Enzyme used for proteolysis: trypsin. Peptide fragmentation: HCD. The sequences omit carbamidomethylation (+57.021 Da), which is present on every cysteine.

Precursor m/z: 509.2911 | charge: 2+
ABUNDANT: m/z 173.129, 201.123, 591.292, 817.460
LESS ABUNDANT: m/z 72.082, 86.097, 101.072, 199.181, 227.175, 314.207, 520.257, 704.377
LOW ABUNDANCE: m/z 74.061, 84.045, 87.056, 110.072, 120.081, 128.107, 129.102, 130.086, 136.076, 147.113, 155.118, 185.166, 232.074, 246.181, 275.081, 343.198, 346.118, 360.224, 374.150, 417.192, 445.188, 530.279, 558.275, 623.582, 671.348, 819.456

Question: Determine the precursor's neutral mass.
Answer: 1016.568 Da, found by subtracting 1.00728 from the m/z and multiplying the difference by 2.

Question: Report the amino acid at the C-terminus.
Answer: Lysine (K)

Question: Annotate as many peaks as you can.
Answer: 147.113 -> y1; 246.181 -> y2; 360.224 -> y3; 520.257 -> y4; 591.292 -> y5; 704.377 -> y6; 817.460 -> y7; 201.123 -> b2; 314.207 -> b3; 129.102 -> y1-H2O; 130.086 -> y1-NH3; 343.198 -> y3-NH3; 74.061 -> a1; 173.129 -> a2; 199.181 -> int. LI-CO; 227.175 -> int. LI; 232.074 -> int. AC; 275.081 -> int. CN; 346.118 -> int. ACN; 374.150 -> int. CNV; 445.188 -> int. ACNV; 72.082 -> imm V; 86.097 -> imm L/I; 87.056 -> imm N

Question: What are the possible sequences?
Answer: {"TVLIACNVK": "almost certain"}